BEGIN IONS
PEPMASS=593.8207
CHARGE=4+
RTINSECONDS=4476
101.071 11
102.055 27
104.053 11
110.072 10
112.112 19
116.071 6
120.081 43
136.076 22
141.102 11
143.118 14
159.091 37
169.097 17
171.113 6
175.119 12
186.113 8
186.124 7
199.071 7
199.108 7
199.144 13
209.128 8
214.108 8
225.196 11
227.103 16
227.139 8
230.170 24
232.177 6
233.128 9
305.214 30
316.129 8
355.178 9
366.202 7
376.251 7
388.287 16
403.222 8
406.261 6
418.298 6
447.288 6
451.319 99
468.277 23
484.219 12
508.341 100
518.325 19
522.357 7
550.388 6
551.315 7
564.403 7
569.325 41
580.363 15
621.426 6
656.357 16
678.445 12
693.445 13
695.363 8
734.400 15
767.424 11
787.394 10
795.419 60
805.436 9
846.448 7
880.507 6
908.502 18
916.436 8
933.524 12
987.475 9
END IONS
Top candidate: [TMTpro]-YTPEIPAWESSEGLGK[TMTpro] 0.99
PTMs: a TMTpro tag on the N-terminus and a TMTpro tag on K16; Molecular formula: C96[13C]14H168N20[15N]4O33; Precursor error: -0.8 ppm; Explained intensity: 58%; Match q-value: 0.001; Measured neutral mass: 2371.254 Da; Order not shown by the fragments: P3-E4, P6-E12
Peaks accounted for: 451.32 y1, 508.34 y2, 621.43 y3, 678.45 y4, 468.28 b1, 569.33 b2, 795.42 b4, 908.50 b5, 551.32 b2-18, 767.42 a4, 880.51 a5, 141.10 internal-PA-28, 143.12 internal-GL-28, 169.10 internal-PA, 171.11 internal-GL, 199.11 internal-TP, 227.10 internal-PE, 316.13 internal-WE, 355.18 internal-PAW, 484.22 internal-PAWE, 102.06 imm(E), 136.08 imm(Y), 159.09 imm(W), 305.21 cleaved tag

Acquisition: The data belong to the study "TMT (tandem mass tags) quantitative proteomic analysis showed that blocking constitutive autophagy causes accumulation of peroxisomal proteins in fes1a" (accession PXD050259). Organism of origin: Arabidopsis thaliana. Conditions of this sample: material: seedlings; medium: MS solid medium. Enzyme: trypsin. MS instrument: Q Exactive HF | fragmentation: HCD.